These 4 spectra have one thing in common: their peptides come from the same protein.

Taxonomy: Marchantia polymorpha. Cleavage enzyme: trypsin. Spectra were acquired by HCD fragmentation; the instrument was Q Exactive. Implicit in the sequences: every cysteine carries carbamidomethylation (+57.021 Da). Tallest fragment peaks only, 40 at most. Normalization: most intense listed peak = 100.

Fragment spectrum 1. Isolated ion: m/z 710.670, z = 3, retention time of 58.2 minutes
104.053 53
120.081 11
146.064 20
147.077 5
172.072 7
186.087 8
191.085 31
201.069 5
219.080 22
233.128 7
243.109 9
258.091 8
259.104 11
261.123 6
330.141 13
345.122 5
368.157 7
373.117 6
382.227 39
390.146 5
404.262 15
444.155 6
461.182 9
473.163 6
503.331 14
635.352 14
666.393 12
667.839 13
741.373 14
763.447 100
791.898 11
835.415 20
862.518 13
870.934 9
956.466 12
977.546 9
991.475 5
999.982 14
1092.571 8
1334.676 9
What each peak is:
m/z 404.262: y3 +TRK
m/z 503.331: y4 +V
m/z 666.393: y5 +Y
m/z 763.447: y6 +P
m/z 382.227: y6²⁺
m/z 862.518: y7 +V
m/z 977.546: y8 +D
m/z 1092.571: y9 +D
m/z 1334.676: y12 +GGQ
m/z 667.839: y12²⁺
m/z 741.373: y13²⁺ +F
m/z 791.898: y14²⁺ +T
m/z 835.415: y15²⁺ +S
m/z 870.934: y16²⁺ +A
m/z 956.466: y18²⁺ +GN
m/z 999.982: y19²⁺ +S
m/z 219.080: b2 +MS
m/z 390.146: b4 +GN
m/z 461.182: b5 +A
m/z 991.475: y19-NH3²⁺
m/z 201.069: b2-H2O
m/z 258.091: b3-H2O
m/z 373.117: b4-NH3
m/z 444.155: b5-NH3
m/z 191.085: a2
m/z 172.072: GN internal
m/z 186.087: NA internal
m/z 233.128: PY-CO internal
m/z 243.109: GNA internal
m/z 259.104: SGN internal
m/z 261.123: PY internal
m/z 330.141: SGNA internal
m/z 104.053: imm(M)
m/z 120.081: imm(F)
Rank 1: MSGNASTFGGQDDVPYVTRK, 99%

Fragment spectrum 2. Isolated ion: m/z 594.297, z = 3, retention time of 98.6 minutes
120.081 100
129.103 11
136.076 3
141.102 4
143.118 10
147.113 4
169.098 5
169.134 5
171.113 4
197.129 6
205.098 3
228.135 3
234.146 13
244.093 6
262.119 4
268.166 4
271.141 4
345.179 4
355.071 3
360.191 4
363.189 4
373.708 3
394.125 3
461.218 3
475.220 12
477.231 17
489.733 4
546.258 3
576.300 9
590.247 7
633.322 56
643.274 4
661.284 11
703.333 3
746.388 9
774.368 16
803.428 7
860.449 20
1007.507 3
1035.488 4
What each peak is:
m/z 147.113: y1 +K
m/z 234.146: y2 +S
m/z 363.189: y3 +E
m/z 477.231: y4 +N
m/z 576.300: y5 +V
m/z 633.322: y6 +G
m/z 373.708: y7²⁺ +L
m/z 803.428: y8 +G
m/z 860.449: y9 +G
m/z 169.098: b2 +AP
m/z 268.166: b3 +V
m/z 546.258: b5 +YD
m/z 661.284: b6 +D
m/z 774.368: b7 +L
m/z 1035.488: b10 +FGG
m/z 129.103: y1-H2O
m/z 345.179: y3-H2O
m/z 643.274: b6-H2O
m/z 141.102: a2
m/z 143.118: GL-CO internal
m/z 169.134: PV-CO internal
m/z 171.113: GL internal
m/z 197.129: PV internal
m/z 205.098: FG internal
m/z 228.135: GGL internal
m/z 244.093: NE internal
m/z 262.119: FGG internal
m/z 271.141: GVN internal
m/z 360.191: PVY internal
m/z 394.125: YDD internal
m/z 475.220: PVYD internal
m/z 590.247: PVYDD internal
m/z 703.333: PVYDDL internal
m/z 120.081: imm(F)
m/z 136.076: imm(Y)
Rank 1: APVYDDLFGGLGVNESK, 99%

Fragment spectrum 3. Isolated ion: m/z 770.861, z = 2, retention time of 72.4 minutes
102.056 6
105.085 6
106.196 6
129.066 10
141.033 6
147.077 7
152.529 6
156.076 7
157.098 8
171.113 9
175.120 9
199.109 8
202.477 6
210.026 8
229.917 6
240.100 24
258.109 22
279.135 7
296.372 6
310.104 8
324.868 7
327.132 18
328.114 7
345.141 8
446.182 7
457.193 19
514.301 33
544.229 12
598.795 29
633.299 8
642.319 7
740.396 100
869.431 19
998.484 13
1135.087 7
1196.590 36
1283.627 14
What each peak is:
m/z 175.120: y1 +R
m/z 514.301: y4 +PLE
m/z 740.396: y6 +PE
m/z 869.431: y7 +E
m/z 998.484: y8 +E
m/z 1196.590: y10 +PT
m/z 598.795: y10²⁺
m/z 1283.627: y11 +S
m/z 642.319: y11²⁺
m/z 258.109: b2 +EQ
m/z 345.141: b3 +S
m/z 633.299: y11-H2O²⁺
m/z 240.100: b2-H2O
m/z 327.132: b3-H2O
m/z 328.114: b3-NH3
m/z 102.056: a1
m/z 171.113: PT-CO internal
m/z 199.109: PT internal
m/z 457.193: PTEE internal
Rank 1: EQSPTEEPEPLER, 99%

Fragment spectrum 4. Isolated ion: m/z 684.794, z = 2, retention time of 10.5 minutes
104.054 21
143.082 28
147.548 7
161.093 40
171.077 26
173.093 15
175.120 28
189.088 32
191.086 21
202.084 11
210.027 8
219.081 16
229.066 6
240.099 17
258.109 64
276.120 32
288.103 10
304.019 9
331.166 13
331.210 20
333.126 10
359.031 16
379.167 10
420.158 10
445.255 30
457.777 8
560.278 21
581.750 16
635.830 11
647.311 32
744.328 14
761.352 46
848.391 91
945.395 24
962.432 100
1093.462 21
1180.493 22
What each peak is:
m/z 175.120: y1 +R
m/z 331.210: y3 +GV
m/z 445.255: y4 +N
m/z 560.278: y5 +D
m/z 647.311: y6 +S
m/z 761.352: y7 +N
m/z 848.391: y8 +S
m/z 962.432: y9 +N
m/z 1093.462: y10 +M
m/z 1180.493: y11 +S
m/z 189.088: b2 +TS
m/z 276.120: b3 +S
m/z 744.328: y7-NH3
m/z 945.395: y9-NH3
m/z 581.750: y11-H2O²⁺
m/z 171.077: b2-H2O
m/z 258.109: b3-H2O
m/z 161.093: a2
m/z 191.086: SM-CO internal
m/z 202.084: NS internal
m/z 219.081: SM internal
m/z 333.126: SMN internal
m/z 420.158: SSMN internal
m/z 104.054: imm(M)
Rank 1: TSSMNSNSDNGVR, 99%

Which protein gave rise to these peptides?
J domain-containing protein (AXG93_2189s1230, A0A176WQV3).

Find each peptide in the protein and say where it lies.
MSGNASTFGGQDDVPYVTRK (83-102), APVYDDLFGGLGVNESK (155-171), EQSPTEEPEPLER (331-343), TSSMNSNSDNGVR (764-776).

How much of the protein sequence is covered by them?
63 of 949 residues, which is 7%.